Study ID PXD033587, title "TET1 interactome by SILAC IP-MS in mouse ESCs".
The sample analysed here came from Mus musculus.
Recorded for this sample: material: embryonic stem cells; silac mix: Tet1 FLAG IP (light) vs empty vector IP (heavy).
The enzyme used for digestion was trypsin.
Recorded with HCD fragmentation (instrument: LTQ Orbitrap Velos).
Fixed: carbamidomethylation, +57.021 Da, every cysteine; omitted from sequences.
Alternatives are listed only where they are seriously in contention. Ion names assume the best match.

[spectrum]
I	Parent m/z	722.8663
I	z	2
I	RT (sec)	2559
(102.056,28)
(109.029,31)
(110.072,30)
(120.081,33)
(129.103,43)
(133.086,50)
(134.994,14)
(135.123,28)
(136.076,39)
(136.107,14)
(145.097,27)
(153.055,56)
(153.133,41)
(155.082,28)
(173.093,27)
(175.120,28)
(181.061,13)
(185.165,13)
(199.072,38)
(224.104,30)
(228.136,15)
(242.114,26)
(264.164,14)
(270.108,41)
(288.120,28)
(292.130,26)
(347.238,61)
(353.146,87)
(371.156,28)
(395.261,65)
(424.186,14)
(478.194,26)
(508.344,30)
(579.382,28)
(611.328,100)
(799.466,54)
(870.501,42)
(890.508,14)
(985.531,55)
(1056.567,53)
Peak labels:
y1: 153.13
y3: 395.26
y4: 508.34
y5: 579.38
y7: 799.47
y8: 870.50
y9: 985.53
y10: 1056.57
b3: 288.12
y1-H2O: 135.12
y1-NH3: 136.11
y2-H2O: 264.16
b2-H2O: 199.07
b3-H2O: 270.11
b4-H2O: 371.16
a1: 102.06
internal-AT-CO: 145.10
internal-AT-H2O: 155.08
internal-AT: 173.09
internal-AGY: 292.13
imm(Y): 136.08
Possible identities:
* ESATADAGYAILEK[Label:13C(6)]	99%
Modified residues: a heavy SILAC label on K14 | Chemical formula: C56[13C]6H99N15O24 | Calculated mass: 1443.7189 Da | Mass error: -0.6 ppm | Share of listed intensity explained: 52% | Backbone bonds with an ion: 9 of 13 | From protein: RNA-binding protein 10 (Rbm10, Q99KG3) | Residues: 686-699 | Species: Mus musculus | Neutral mass: 1443.718 Da | Order not shown by the fragments: E1-A3, G8-Y9, L12-E13